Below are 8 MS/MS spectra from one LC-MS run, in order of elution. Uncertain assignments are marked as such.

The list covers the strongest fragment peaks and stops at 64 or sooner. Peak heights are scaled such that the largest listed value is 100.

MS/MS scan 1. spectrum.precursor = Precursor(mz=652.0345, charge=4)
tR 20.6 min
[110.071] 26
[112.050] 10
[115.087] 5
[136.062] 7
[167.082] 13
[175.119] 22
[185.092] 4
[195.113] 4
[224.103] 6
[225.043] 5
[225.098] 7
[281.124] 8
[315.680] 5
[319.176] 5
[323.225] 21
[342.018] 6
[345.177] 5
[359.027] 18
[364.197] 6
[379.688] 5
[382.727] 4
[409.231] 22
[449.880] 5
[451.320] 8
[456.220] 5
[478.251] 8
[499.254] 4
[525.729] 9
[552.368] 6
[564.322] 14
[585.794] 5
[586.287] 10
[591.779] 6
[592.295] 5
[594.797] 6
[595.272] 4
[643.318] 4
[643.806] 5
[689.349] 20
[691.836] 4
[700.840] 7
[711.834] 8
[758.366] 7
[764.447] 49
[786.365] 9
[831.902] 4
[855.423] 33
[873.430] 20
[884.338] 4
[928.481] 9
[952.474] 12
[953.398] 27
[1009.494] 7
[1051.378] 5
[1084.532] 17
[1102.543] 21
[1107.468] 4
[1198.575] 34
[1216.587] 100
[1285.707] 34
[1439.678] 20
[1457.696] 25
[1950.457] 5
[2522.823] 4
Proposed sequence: (+304.21)-HSTPSNSSNPSGPPS(+79.97)PNS(+79.97)PHR (0.99)
Formula: C95[13C]7H160N32[15N]2O42P2
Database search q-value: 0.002
Protein: Serine/threonine-protein kinase MRCK beta (Cdc42bpb, Q7TT49)
Residues whose order the peaks leave open: H1-T3, P4-N6, P10-S11, P14-S18, P19-H20
Fragment annotation: 1216.587 -> b9+, 1198.575 -> b9-H2O+, 953.398 -> y8-H3PO4+, 110.071 -> H immonium, 1457.696 -> b12+, 409.231 -> y3+, 175.119 -> y1+, 1102.543 -> b8+, 689.349 -> y6-H3PO4+, 1439.678 -> b12-H2O+, 1084.532 -> b8-H2O+, 167.082 -> internal PS-H2O, 928.481 -> b6+, 525.729 -> y9-H3PO4++, 478.251 -> y4-H3PO4+, 700.840 -> b11++, 315.680 -> b3++, 345.177 -> y6-H3PO4++, 1051.378 -> y8+, 592.295 -> y5-H3PO4+, 499.254 -> b7-H2O++, 691.836 -> b11-H2O++, 1107.468 -> y10-H3PO4+, 185.092 -> internal PS, 195.113 -> internal PP

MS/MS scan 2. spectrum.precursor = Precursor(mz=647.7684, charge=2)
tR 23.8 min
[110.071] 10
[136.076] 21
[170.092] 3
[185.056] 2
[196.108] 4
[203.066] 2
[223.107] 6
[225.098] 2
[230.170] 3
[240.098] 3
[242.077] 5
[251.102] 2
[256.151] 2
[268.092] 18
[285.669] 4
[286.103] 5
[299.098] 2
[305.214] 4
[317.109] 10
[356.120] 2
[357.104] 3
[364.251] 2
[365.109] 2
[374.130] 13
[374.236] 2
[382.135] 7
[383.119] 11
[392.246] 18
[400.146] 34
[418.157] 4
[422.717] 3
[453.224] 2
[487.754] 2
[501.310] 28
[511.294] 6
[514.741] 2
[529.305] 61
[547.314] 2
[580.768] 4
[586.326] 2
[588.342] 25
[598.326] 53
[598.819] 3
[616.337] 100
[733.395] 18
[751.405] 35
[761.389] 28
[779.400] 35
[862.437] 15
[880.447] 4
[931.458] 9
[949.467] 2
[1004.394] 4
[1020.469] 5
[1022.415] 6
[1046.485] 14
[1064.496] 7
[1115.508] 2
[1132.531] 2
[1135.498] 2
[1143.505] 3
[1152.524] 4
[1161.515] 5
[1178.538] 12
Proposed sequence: (+304.21)-SHSYTS(+79.97)DN (0.98)
Formula: C44[13C]7H77N12[15N]2O23P
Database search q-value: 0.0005
Protein: NACHT and WD repeat domain containing 2 (Nwd2, A0A0G2JZT1)
Residues whose order the peaks leave open: S6-N8
Fragment annotation: 616.337 -> b3+, 529.305 -> b2+, 598.326 -> b3-H2O+, 751.405 -> a4+, 779.400 -> b4+, 761.389 -> b4-H2O+, 501.310 -> a2+, 588.342 -> a3+, 136.076 -> Y immonium, 392.246 -> b1+, 862.437 -> b5-H2O+, 110.071 -> H immonium, 317.109 -> y3-H3PO4+, 1064.496 -> b7-H3PO4+, 511.294 -> b2-H2O+, 223.107 -> internal SY-CO, 880.447 -> b5+, 418.157 -> y4-H3PO4+, 305.214 -> tag ion, 251.102 -> internal SY, 949.467 -> b6-H3PO4+, 225.098 -> internal HS, 364.251 -> a1+

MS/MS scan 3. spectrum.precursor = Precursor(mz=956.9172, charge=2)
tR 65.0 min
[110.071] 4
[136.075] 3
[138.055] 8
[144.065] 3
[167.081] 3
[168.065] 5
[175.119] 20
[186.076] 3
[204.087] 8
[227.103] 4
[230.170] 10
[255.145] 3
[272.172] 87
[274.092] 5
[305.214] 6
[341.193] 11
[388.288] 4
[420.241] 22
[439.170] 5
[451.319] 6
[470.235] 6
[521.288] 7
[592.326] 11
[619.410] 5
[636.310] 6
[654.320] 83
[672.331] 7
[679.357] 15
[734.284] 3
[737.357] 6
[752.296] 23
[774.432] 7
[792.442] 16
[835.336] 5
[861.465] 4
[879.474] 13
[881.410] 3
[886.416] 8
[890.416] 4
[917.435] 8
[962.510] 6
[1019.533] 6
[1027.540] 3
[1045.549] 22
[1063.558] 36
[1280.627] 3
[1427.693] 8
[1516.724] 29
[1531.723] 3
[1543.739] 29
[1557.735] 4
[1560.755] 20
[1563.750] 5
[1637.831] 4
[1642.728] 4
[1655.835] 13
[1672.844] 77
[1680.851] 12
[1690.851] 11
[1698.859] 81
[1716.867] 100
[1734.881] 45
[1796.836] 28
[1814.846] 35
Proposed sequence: (+304.21)-DTASLSTT(+79.97)PSES(+79.97)PR (0.98)
Formula: C66[13C]7H124N18[15N]2O35P2
Protein: Gephyrin (Gphn, Q03555)
Residues whose order the peaks leave open: T7-T8, P9-E11
Fragment annotation: 272.172 -> y2+, 654.320 -> y6-H3PO4+, 1063.558 -> b8-H3PO4+, 752.296 -> y6+, 420.241 -> b1+, 175.119 -> y1+, 792.442 -> b5+, 679.357 -> b4+, 879.474 -> b6+, 341.193 -> y3-H3PO4+, 592.326 -> b3+, 521.288 -> b2+, 774.432 -> b5-H2O+, 305.214 -> tag ion, 470.235 -> y4-H3PO4+, 962.510 -> b7-H2O+, 835.336 -> y7-H3PO4+, 439.170 -> y3+, 861.465 -> b6-H2O+, 734.284 -> y6-H2O+, 255.145 -> y2-NH3+

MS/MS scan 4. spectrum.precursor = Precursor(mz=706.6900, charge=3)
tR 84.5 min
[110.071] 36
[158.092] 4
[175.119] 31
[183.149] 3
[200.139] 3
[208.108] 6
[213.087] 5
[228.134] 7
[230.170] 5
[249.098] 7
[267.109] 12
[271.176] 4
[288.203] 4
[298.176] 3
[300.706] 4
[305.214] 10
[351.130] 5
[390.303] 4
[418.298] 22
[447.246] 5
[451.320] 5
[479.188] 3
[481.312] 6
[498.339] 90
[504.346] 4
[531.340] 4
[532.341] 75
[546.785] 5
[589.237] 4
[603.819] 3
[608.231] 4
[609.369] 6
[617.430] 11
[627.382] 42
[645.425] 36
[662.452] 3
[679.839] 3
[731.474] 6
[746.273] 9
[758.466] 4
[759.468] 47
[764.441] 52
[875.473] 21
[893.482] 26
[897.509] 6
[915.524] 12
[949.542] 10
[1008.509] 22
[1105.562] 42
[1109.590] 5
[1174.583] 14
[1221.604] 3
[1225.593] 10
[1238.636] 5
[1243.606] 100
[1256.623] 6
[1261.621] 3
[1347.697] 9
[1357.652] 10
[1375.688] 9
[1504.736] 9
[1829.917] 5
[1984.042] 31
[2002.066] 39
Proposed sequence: (+304.21)-LNINSS(+79.97)PDEHEPLLR (0.95)
Formula: C82[13C]7H146N23[15N]2O32P
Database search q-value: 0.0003
Protein: receptor protein serine/threonine kinase (Bmpr2, F1LQC5)
Residues whose order the peaks leave open: S5-S6, P12-L13
Fragment annotation: 498.339 -> y4+, 532.341 -> b2+, 764.441 -> y6+, 759.468 -> b4+, 1105.562 -> y9+, 627.382 -> y5+, 645.425 -> b3+, 110.071 -> H immonium, 175.119 -> y1+, 893.482 -> y7+, 418.298 -> b1+, 1008.509 -> y8+, 875.473 -> y7-H2O+, 1174.583 -> y10-H3PO4+, 915.524 -> b6-H3PO4+, 267.109 -> internal EH, 617.430 -> a3+, 305.214 -> tag ion, 228.134 -> internal NI, 249.098 -> internal EH-H2O, 731.474 -> a4+, 481.312 -> y4-NH3+, 609.369 -> y5-H2O+, 213.087 -> internal PD, 447.246 -> y7++, 271.176 -> y2-NH3+, 158.092 -> y1-NH3+, 288.203 -> y2+, 608.231 -> internal PDEHE, 504.346 -> a2+, 390.303 -> a1+, 479.188 -> internal PDEH, 200.139 -> internal NI-CO, 1261.621 -> y11-H3PO4+

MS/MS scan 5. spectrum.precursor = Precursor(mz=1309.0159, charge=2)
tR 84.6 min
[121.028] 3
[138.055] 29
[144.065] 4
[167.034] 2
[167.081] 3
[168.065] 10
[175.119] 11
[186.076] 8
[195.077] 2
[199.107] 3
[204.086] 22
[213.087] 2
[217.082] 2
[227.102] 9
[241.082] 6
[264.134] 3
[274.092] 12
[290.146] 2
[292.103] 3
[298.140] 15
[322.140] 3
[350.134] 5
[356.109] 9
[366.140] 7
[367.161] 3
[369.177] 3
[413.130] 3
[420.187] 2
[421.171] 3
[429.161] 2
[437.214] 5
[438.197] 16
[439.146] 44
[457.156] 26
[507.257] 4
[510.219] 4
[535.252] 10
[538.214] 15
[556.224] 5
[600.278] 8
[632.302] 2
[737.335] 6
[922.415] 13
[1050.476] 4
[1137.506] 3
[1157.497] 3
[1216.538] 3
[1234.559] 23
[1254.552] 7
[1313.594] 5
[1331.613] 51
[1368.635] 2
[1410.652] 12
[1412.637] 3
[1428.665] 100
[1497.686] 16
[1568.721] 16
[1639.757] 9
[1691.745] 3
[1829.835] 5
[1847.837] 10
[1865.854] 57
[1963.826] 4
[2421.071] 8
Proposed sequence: (+42.01)-S(+79.97)EDTVPEAAS(+79.97)PPPSQGQHYFDR (0.90); else (+42.01)-SEDT(+79.97)VPEAAS(+79.97)PPPSQGQHYFDR (0.05)
The peaks do not settle the modification site.
Formula: C106H155N29O45P2
Protein: Beta-adducin (Add2, Q05764)
Residues whose order the peaks leave open: S1-V5, P6-S10, G16-Q17
Fragment annotation (first sequence): 1428.665 -> y12+, 1865.854 -> y17-H3PO4+, 1331.613 -> y11+, 457.156 -> b4-H3PO4+, 1234.559 -> y10+, 1497.686 -> y13-H3PO4+, 1568.721 -> y14-H3PO4+, 298.140 -> internal PEA, 922.415 -> y7+, 1410.652 -> y12-H2O+, 175.119 -> y1+, 227.102 -> internal PE, 1639.757 -> y15-H3PO4+, 356.109 -> b3-H3PO4+, 600.278 -> y4+, 737.335 -> y5+, 241.082 -> b2-H3PO4+, 1313.594 -> y11-H2O+, 437.214 -> y3+, 556.224 -> b5-H3PO4+, 1963.826 -> y17+, 1050.476 -> y8+, 507.257 -> internal PPPSQ, 1137.506 -> y9+, 369.177 -> internal PEAA, 1216.538 -> y10-H2O+, 199.107 -> internal PE-CO, 217.082 -> internal DT, 420.187 -> y3-NH3+, 290.146 -> y2+

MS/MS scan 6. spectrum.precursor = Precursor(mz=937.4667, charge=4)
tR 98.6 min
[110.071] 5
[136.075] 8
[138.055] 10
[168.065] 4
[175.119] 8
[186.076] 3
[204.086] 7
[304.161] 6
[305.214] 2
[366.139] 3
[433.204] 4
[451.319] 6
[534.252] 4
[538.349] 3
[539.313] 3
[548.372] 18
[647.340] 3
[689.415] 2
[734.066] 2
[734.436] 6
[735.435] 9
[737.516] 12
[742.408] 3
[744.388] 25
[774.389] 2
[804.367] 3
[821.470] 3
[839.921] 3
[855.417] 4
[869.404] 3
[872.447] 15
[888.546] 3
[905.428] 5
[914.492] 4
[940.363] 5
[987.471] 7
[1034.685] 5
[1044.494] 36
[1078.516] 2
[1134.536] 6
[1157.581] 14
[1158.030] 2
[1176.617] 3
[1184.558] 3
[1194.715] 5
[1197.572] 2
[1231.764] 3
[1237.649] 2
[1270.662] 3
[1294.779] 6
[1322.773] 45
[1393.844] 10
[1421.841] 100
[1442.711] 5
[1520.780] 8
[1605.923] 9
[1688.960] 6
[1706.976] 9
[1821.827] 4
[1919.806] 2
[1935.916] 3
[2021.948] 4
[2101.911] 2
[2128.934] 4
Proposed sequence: (+304.21)-K(+304.21)PSLC(+57.02)QVPSTSS(+79.97)TDGAGDLLGDQPLTEER (0.45); else (+304.21)-K(+304.21)PSLC(+57.02)QVPSTS(+79.97)STDGAGDLLGDQPLTEER (0.30); else (+304.21)-K(+304.21)PSLC(+57.02)QVPSTSST(+79.97)DGAGDLLGDQPLTEER (0.15)
The peaks do not settle the modification site.
Protein: Rho GTPase-activating protein 39 (Arhgap39, A6HSD4)
Fragment annotation (first sequence): 1421.841 -> b7+, 1322.773 -> b6+, 1044.494 -> y9+, 744.388 -> y6+, 872.447 -> y7+, 1157.581 -> y10+, 737.516 -> b1+, 1393.844 -> a7+, 1706.976 -> b10+, 1605.923 -> b9+, 175.119 -> y1+, 987.471 -> y8+, 1294.779 -> a6+, 1688.960 -> b10-H2O+, 304.161 -> y2+, 1442.711 -> y13+, 1194.715 -> b5+, 1034.685 -> b4+, 433.204 -> y3+, 534.252 -> y4+, 855.417 -> y7-NH3+, 647.340 -> y5+, 1270.662 -> y11+, 305.214 -> tag ion

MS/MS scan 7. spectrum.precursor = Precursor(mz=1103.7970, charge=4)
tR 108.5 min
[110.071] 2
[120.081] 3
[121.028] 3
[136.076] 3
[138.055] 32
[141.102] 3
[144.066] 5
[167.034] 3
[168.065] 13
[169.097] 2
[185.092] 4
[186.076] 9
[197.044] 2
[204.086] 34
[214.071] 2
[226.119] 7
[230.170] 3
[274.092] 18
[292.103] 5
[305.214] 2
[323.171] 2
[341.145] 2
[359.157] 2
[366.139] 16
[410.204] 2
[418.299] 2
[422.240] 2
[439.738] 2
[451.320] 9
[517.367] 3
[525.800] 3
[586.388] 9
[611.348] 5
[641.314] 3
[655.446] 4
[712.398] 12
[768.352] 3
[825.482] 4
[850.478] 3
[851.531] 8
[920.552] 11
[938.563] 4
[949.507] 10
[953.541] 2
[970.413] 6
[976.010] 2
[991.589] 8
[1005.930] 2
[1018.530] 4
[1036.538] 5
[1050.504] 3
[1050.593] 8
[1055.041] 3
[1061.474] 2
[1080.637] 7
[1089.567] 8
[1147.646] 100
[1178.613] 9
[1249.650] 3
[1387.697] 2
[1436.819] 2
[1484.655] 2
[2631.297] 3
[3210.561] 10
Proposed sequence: (+304.21)-LVS(+79.97)PPASAAASSPSSSPSPQPVSELDMSSEPPQLTC(+57.02)K(+304.21) (0.90)
Formula: C173[13C]14H306N43[15N]4O68PS2
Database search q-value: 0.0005
Protein: LSM family member 14B (Lsm14b, A0A0G2JZY0)
Residues whose order the peaks leave open: S3-A6, S11-S16, P17-E30
Fragment annotation: 1147.646 -> y7+, 712.398 -> y3+, 949.507 -> b6+, 451.320 -> y1+, 1178.613 -> b9+, 586.388 -> b3-H3PO4+, 1089.567 -> b8-H2O+, 851.531 -> b6-H3PO4+, 1050.593 -> y6+, 226.119 -> internal PQ, 1080.637 -> b9-H3PO4+, 611.348 -> y2+, 1036.538 -> b7+, 1018.530 -> b7-H2O+, 825.482 -> y4+, 185.092 -> internal SP, 938.563 -> b7-H3PO4+, 141.102 -> internal PA-CO, 525.800 -> y6++, 517.367 -> b2+, 2631.297 -> y21+, 641.314 -> internal PVSELD, 1249.650 -> b10+, 418.299 -> b1+, 305.214 -> tag ion, 422.240 -> internal PQPV, 169.097 -> internal PA, 410.204 -> internal PSPQ, 323.171 -> internal PQP, 953.541 -> y5+, 359.157 -> internal SSPS

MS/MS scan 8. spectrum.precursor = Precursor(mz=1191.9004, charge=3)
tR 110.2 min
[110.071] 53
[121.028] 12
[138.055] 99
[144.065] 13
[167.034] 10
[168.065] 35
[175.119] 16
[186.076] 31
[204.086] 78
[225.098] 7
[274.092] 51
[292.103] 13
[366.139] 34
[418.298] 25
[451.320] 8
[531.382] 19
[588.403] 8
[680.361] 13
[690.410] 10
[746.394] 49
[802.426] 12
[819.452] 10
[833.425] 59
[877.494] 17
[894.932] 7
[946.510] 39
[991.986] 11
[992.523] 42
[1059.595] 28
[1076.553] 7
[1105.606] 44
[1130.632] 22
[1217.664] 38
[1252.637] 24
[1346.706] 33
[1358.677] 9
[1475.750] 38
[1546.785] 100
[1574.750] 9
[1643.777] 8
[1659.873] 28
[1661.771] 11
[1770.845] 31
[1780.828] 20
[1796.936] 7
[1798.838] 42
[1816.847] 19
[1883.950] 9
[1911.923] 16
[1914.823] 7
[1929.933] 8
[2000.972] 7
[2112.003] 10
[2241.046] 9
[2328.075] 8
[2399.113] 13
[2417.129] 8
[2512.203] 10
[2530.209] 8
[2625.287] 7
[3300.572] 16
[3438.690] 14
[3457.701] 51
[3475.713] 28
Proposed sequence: (+304.21)-LLGSSDDLSS(+79.97)DSESHIAEESALLSPQQAFR (0.40); else (+304.21)-LLGSSDDLSSDS(+79.97)ESHIAEESALLSPQQAFR (0.30); else (+304.21)-LLGSSDDLS(+79.97)SDSESHIAEESALLSPQQAFR (0.20); else (+304.21)-LLGSSDDLSSDSES(+79.97)HIAEESALLSPQQAFR (0.05)
The peaks do not settle the modification site.
Protein: TBC1 domain family member 1 (Tbc1d1, A0A8I5ZMX5)
Fragment annotation (first sequence): 1546.785 -> y14+, 833.425 -> y7+, 110.071 -> H immonium, 746.394 -> y6+, 1105.606 -> b8+, 992.523 -> b7+, 946.510 -> y8+, 1217.664 -> y11+, 1475.750 -> y13+, 1346.706 -> y12+, 1659.873 -> y15+, 1059.595 -> y9+, 418.298 -> b1+, 1130.632 -> y10+, 531.382 -> b2+, 1816.847 -> b15-H3PO4+, 877.494 -> b6+, 175.119 -> y1+, 1883.950 -> y17+, 2530.209 -> b22-H3PO4+, 2417.129 -> b21-H3PO4+, 1929.933 -> b16-H3PO4+, 588.403 -> b3+, 1796.936 -> y16+, 225.098 -> internal SH, 1914.823 -> b15+, 2000.972 -> b17-H3PO4+

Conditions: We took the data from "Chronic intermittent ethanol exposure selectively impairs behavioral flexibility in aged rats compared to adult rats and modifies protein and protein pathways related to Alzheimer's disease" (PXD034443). Species: Rattus norvegicus. Sample conditions: material: hippocampus; time: young adult (8 weeks old at start); extract: phosphopeptide enrichment; tmt mix: ethanol gavage and water gavage rats; fraction: 3. Peptides were produced with trypsin as the protease. What were the spectra measured on? Q Exactive HF.